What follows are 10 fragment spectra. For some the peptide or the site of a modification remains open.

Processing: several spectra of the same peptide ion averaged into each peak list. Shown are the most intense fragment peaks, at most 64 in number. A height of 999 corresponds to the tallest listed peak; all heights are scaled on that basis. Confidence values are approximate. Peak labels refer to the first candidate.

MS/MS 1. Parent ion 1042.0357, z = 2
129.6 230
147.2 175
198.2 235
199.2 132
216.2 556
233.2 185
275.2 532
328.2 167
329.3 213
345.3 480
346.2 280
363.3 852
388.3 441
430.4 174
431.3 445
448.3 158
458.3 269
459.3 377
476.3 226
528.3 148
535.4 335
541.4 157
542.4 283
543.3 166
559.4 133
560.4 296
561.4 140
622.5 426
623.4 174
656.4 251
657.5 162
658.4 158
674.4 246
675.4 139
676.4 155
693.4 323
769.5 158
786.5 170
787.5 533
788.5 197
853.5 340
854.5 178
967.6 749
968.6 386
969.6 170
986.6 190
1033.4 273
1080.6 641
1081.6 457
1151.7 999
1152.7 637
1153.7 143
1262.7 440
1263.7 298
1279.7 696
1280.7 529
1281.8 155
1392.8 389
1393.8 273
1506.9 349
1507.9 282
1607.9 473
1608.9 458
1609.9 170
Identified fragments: 147.2 (y1+ +K) | 275.2 (y3+ +GA) | 388.3 (y4+ +L) | 535.4 (y5+ +F) | 622.5 (y6+ +S) | 693.4 (y7+ +A) | 853.5 (y8+ +C(cam)) | 967.6 (y9+ +N) | 1080.6 (y10+ +L) | 1151.7 (y11+ +A) | 1279.7 (y12+ +Q) | 1392.8 (y13+ +L) | 1506.9 (y14+ +N) | 1607.9 (y15+ +T) | 216.2 (b2+ +QS) | 363.3 (b3+ +F) | 476.3 (b4+ +I) | 676.4 (y7-NH3+) | 1262.7 (y12-NH3+) | 198.2 (b2-H2O+) | 345.3 (b3-H2O+) | 458.3 (b4-H2O+) | 459.3 (b4-NH3+) | 559.4 (b5-H2O+) | 560.4 (b5-NH3+) | 674.4 (b6-NH3+) | 786.5 (b7-H2O+) | 787.5 (b7-NH3+) | 986.6 (b9-NH3+) | 448.3 (a4+) | 1033.4 (precursor-H2O++) | 561.4 (b5-NH3+ M+1) | 623.4 (y6+ M+1) | 675.4 (b6-NH3+ M+1) | 788.5 (b7-NH3+ M+1) | 854.5 (y8+ M+1) | 968.6 (y9+ M+1) | 1081.6 (y10+ M+1) | 1152.7 (y11+ M+1) | 1263.7 (y12-NH3+ M+1) | 1280.7 (y12+ M+1) | 1393.8 (y13+ M+1) | 1507.9 (y14+ M+1) | 1608.9 (y15+ M+1)
Sequence: QSFITNLQALNC(cam)ASFLGAK - 99%
Cleavages seen: 16 of 18

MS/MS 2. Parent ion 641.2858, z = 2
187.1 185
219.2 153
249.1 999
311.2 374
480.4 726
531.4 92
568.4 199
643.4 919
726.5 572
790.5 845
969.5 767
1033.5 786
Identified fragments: 480.4 (y4+) | 643.4 (y5+ +Y) | 790.5 (y6+ +M(ox)) | 1033.5 (y8+ +GW) | 249.1 (b2+ +M(ox)T)
Sequence: M(ox)TGWM(ox)YFVSK - 90%
Cleavages seen: 4 of 9

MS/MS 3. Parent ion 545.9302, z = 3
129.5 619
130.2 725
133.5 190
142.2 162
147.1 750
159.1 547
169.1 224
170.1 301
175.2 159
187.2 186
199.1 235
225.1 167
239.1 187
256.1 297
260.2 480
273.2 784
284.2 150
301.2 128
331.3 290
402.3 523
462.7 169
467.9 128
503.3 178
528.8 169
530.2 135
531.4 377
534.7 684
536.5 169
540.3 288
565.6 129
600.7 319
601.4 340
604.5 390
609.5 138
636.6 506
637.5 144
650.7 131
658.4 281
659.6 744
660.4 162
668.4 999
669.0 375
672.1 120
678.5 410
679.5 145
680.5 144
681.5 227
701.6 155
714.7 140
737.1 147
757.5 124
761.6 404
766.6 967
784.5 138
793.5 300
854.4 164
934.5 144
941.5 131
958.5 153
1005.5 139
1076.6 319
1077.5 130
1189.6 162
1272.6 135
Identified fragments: 147.1 (y1+ +K) | 260.2 (y2+ +L) | 331.3 (y3+ +A) | 402.3 (y4+ +A) | 531.4 (y5+ +E) | 678.5 (y6+ +F) | 793.5 (y7+ +D) | 604.5 (y10++ +REE) | 668.4 (y11++ +Q) | 761.6 (y12++ +W) | 301.2 (b2+ +NW) | 958.5 (b7+) | 284.2 (b2-NH3+) | 941.5 (b7-NH3+) | 273.2 (a2+) | 540.3 (precursor-H2O+++) | 159.1 (imm. W) | 679.5 (y6+ M+1)
Sequence: NWQREEDFEAALK - 99%
Cleavages seen: 10 of 12

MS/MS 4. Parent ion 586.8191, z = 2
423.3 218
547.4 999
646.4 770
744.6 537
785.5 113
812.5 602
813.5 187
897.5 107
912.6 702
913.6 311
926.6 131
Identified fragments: 547.4 (y5+) | 646.4 (y6+ +V) | 912.6 (y8+ +EH) | 812.5 (b7+) | 897.5 (a8+) | 813.5 (b7+ M+1) | 913.6 (y8+ M+1)
Sequence: LFEHVGEITK - 90%
Cleavages seen: 4 of 9

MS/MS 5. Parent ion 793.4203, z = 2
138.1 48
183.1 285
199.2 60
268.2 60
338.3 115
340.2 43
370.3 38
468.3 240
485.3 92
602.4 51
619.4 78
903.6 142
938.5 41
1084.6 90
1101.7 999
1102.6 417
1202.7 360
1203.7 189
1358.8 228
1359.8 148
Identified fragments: 903.6 (y8+) | 1101.7 (y10+ +PT) | 1202.7 (y11+ +T) | 1358.8 (y13+ +GV) | 485.3 (b5+) | 1084.6 (y10-NH3+) | 268.2 (b3-NH3+) | 468.3 (b5-NH3+) | 1102.6 (y10+ M+1) | 1203.7 (y11+ M+1) | 1359.8 (y13+ M+1)
Sequence: QVGVTPTGNNPNLFK - 90%
Cleavages seen: 4 of 14

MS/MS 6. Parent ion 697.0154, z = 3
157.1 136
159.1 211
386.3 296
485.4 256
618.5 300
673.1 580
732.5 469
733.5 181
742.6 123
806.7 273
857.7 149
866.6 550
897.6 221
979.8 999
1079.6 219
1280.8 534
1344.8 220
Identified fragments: 618.5 (y5+) | 732.5 (y6+ +N) | 742.6 (y13++) | 806.7 (y14++ +Q) | 857.7 (y15++ +T) | 157.1 (y1-H2O+) | 159.1 (imm. W) | 733.5 (y6+ M+1)
Sequence: M(ox)EVTQRPPMAVTNAVSWR - 65% / MEVTQRPPM(ox)AVTNAVSWR - 25%

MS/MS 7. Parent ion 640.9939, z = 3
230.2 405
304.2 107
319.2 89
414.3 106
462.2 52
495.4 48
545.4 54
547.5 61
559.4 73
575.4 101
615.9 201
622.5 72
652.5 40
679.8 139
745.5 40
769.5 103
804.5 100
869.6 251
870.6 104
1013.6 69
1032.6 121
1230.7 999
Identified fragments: 869.6 (y8+) | 1032.6 (y9+ +Y) | 1230.7 (y11+ +PT) | 615.9 (y11++) | 679.8 (y12++ +K) | 462.2 (b4+) | 545.4 (b5-H2O+) | 870.6 (y8+ M+1)
Sequence: MQAMTKPTYTAITQHAK - 90%
Cleavages seen: 5 of 16

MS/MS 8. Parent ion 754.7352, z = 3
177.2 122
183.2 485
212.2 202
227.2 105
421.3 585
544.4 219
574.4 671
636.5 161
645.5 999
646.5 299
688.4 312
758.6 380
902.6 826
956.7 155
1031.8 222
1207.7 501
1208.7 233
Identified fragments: 574.4 (y5+) | 645.5 (y6+ +A) | 758.6 (y7+ +L) | 902.6 (y9+ +GS) | 1207.7 (y12+ +GFT) | 1031.8 (y21++) | 688.4 (y21+++) | 956.7 (b10+) | 227.2 (y2-NH3+) | 183.2 (b2-H2O+) | 636.5 (b7-NH3+) | 646.5 (y6+ M+1) | 1208.7 (y12+ M+1)
Sequence: LSGPGLQVM(ox)GVGFTGSLASSRPK - 90%
Cleavages seen: 7 of 22

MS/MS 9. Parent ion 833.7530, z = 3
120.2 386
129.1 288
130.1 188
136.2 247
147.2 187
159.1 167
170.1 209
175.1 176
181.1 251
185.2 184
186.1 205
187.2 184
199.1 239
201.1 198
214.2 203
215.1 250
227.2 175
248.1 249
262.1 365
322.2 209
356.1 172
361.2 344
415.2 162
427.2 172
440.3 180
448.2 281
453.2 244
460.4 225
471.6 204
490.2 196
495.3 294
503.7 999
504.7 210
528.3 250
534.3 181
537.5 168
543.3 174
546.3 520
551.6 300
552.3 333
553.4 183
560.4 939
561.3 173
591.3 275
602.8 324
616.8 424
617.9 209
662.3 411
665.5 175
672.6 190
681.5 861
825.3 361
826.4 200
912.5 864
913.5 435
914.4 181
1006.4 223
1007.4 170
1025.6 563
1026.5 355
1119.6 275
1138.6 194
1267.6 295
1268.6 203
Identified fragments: 147.2 (y1+ +K) | 248.1 (y2+ +T) | 361.2 (y3+ +I) | 181.1 (y3++) | 460.4 (y4+ +V) | 591.3 (y5+ +M) | 662.3 (y6+ +A) | 825.3 (y7+ +Y) | 912.5 (y8+ +S) | 1025.6 (y9+ +L) | 1138.6 (y10+ +I) | 1267.6 (y11+ +E) | 262.1 (b2+ +NM(ox)) | 1006.4 (b8+) | 503.7 (b8++) | 560.4 (b9++ +L) | 616.8 (b10++ +I) | 681.5 (b11++ +E) | 129.1 (y1-H2O+) | 1119.6 (y19++ or b9+) | 120.2 (imm. F) | 136.2 (imm. Y) | 826.4 (y7+ M+1) | 913.5 (y8+ M+1) | 1007.4 (b8+ M+1) | 1026.5 (y9+ M+1) | 1268.6 (y11+ M+1)
Sequence: NM(ox)GFM(ox)HQQLIEILSYAMVITK - 99%
Cleavages seen: 14 of 20

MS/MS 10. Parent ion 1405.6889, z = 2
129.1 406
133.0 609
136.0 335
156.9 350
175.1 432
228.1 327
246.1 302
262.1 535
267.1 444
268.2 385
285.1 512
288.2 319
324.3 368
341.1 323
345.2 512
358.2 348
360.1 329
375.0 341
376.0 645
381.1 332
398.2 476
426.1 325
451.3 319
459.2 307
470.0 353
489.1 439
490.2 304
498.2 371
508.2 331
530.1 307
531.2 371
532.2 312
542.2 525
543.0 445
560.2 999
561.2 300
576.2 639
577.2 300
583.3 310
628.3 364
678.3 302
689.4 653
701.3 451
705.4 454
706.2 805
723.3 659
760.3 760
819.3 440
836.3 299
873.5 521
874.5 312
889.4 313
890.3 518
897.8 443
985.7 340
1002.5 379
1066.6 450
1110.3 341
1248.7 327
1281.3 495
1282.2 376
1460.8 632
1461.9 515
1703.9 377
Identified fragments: 576.2 (y4+) | 689.4 (y5+ +L) | 760.3 (y6+ +A) | 873.5 (y7+ +L) | 1002.5 (y8+ +E) | 1248.7 (y10+ +FV) | 1460.8 (y12+ +PD) | 1703.9 (y14+ +NE) | 376.0 (b3+ +NTC(cam)) | 489.1 (b4+ +L) | 560.2 (b5+ +A) | 723.3 (b6+ +Y) | 836.3 (b7+ +L) | 129.1 (y1-H2O+) | 542.2 (b5-H2O+) | 706.2 (b6-NH3+) | 819.3 (b7-NH3+) | 889.4 (b8-H2O+) | 890.3 (b8-NH3+) | 136.0 (imm. Y) | 561.2 (b5+ M+1) | 577.2 (y4+ M+1) | 874.5 (y7+ M+1) | 1461.9 (y12+ M+1)
Sequence: NTC(cam)LAYLASLNEPDFVELALHEYK - 99%
Cleavages seen: 13 of 23

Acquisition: Sample source (organism): Zea mays. Peptides were fragmented with HCD. Fragment m/z values are accurate only to about 0.5.